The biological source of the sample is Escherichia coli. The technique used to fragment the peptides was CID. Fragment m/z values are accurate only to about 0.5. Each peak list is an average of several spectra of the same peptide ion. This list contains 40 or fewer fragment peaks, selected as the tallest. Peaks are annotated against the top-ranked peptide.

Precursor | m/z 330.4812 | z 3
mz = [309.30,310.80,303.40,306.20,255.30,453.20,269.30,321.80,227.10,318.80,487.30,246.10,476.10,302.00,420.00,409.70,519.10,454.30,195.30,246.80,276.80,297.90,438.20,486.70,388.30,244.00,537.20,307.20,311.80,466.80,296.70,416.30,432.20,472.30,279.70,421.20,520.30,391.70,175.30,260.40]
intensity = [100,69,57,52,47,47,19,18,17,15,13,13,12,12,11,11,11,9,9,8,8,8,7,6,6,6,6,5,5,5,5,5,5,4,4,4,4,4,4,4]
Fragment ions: y2 (306.20); y3 (453.20); y3^2 (227.10); y4^2 (276.80); y6^2 (409.70); y7^2 (466.80); b3 (309.30); b4 (438.20); b5 (537.20); b5^2 (269.30); y3 iso1 (454.30)
Top candidate: GNHEVM(+15.99)MR (medium); or GNHEVMM(+15.99)R (very low)